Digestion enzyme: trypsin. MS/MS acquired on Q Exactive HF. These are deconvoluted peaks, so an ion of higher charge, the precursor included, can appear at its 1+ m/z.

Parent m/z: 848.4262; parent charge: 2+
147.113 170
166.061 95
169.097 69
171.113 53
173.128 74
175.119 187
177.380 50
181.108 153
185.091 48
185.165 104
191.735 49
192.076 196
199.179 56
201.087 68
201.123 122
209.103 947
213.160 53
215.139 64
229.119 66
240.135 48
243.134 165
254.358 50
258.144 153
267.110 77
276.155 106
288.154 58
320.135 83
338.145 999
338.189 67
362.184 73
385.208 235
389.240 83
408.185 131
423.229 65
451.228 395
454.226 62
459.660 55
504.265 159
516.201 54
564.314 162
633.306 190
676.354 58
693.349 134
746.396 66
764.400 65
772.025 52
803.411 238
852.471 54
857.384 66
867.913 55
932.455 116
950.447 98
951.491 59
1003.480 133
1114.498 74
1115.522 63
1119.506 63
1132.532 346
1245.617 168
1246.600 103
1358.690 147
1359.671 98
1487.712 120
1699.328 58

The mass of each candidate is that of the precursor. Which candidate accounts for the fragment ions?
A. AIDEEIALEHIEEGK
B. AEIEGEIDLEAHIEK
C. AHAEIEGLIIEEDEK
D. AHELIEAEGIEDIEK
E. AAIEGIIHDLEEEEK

D.

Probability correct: 99%
Explained peaks: y1+ = 147.11, y2+ = 276.16, y3+ = 389.24, y4+ = 504.27, y5+ = 633.31, y6+ = 746.40, y7+ = 803.41, y8+ = 932.46, y9+ = 1003.48, y10+ = 1132.53, y11+ = 1245.62, y12+ = 1358.69, b2+ = 209.10, b3+ = 338.15, b4+ = 451.23, b5+ = 564.31, b6+ = 693.35, b7+ = 764.40, b9+ = 950.45, y2-H2O+ = 258.14, y10-NH3+ = 1115.52, b3-H2O+ = 320.14, a2+ = 181.11, internal-GI = 171.11, internal-EA = 201.09, internal-DI-CO = 201.12, internal-EL-CO = 215.14, internal-DI = 229.12, internal-EL = 243.13, internal-HE = 267.11